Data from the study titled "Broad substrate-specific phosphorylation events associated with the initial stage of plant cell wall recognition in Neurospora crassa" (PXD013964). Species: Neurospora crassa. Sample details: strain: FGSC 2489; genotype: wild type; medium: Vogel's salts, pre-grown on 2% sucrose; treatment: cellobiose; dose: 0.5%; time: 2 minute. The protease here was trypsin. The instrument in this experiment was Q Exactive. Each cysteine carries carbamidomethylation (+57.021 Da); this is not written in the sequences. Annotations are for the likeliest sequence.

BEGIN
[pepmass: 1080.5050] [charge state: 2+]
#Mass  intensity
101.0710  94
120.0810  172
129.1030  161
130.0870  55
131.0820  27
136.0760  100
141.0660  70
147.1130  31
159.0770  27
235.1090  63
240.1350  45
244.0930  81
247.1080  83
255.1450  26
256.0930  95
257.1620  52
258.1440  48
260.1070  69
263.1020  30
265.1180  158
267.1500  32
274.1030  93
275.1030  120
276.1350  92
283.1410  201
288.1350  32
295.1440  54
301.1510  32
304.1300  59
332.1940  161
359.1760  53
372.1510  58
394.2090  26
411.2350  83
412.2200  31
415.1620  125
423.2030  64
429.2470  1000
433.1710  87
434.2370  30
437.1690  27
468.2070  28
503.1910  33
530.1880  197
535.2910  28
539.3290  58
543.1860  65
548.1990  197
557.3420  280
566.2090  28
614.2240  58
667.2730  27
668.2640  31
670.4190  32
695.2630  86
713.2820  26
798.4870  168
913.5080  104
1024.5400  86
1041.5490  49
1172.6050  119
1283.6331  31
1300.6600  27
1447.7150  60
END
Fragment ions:
m/z 147.1130: y1
m/z 332.1940: y3
m/z 429.2470: y4
m/z 557.3420: y5
m/z 670.4190: y6
m/z 798.4870: y8
m/z 913.5080: y9
m/z 1041.5490: y10
m/z 1172.6050: y11
m/z 1300.6600: y12
m/z 1447.7150: y13
m/z 566.2090: b5
m/z 713.2820: b6
m/z 129.1030: y1-H2O
m/z 130.0870: y1-NH3
m/z 257.1620: y2-H2O
m/z 258.1440: y2-NH3
m/z 411.2350: y4-H2O
m/z 412.2200: y4-NH3
m/z 1024.5400: y10-NH3
m/z 1283.6331: y12-NH3
m/z 275.1030: b2-H2O
m/z 433.1710: b4-H2O
m/z 548.1990: b5-H2O
m/z 695.2630: b6-H2O
m/z 265.1180: a2
m/z 131.0820: internal GT-CO
m/z 141.0660: internal GT-H2O
m/z 159.0770: internal GT
m/z 235.1090: internal DF-CO
m/z 244.0930: internal QD
m/z 256.0930: internal GTD-H2O
m/z 260.1070: internal QM
m/z 263.1020: internal DF
m/z 267.1500: internal FF-CO
m/z 274.1030: internal GTD
m/z 276.1350: internal FQ
m/z 283.1410: internal PGQ
m/z 295.1440: internal FF
m/z 372.1510: internal QDGA
m/z 423.2030: internal FFQ
m/z 437.1690: internal YGTD
m/z 503.1910: internal QMQD
m/z 101.0710: immonium Q
m/z 120.0810: immonium F
m/z 136.0760: immonium Y
Suggested sequence: EYGTDFFQMQDGAIKPGQK (confident, 99%)
Matched intensity: 83%; Protein's organism: Neurospora crassa; Neutral mass: 2158.995 Da; Stretches of unproven order: E1-D5, G12-A13, G17-Q18